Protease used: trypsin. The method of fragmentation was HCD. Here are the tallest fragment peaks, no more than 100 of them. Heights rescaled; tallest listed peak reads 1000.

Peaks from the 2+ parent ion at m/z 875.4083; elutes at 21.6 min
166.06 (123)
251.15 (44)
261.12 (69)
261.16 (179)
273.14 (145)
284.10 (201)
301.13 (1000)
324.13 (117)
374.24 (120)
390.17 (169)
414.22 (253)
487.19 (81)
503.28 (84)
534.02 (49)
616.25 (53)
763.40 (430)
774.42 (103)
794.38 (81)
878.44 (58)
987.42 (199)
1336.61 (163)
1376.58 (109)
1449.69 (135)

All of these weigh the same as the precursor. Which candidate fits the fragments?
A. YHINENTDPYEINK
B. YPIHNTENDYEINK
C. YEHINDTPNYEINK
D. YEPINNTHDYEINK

Pick A, YHINENTDPYEINK. The matched b and y ions number 11 for A, 5 for B, 4 for C and 5 for D.

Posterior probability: 0.99
Labelled peaks: 251.15 -> internal HI, 261.12 -> internal PY, 261.16 -> y2, 273.14 -> a2, 301.13 -> b2, 374.24 -> y3, 390.17 -> internal PYE, 414.22 -> b3, 503.28 -> y4, 763.40 -> y6, 878.44 -> y7, 987.42 -> b8, 1336.61 -> y11, 1376.58 -> b11, 1449.69 -> y12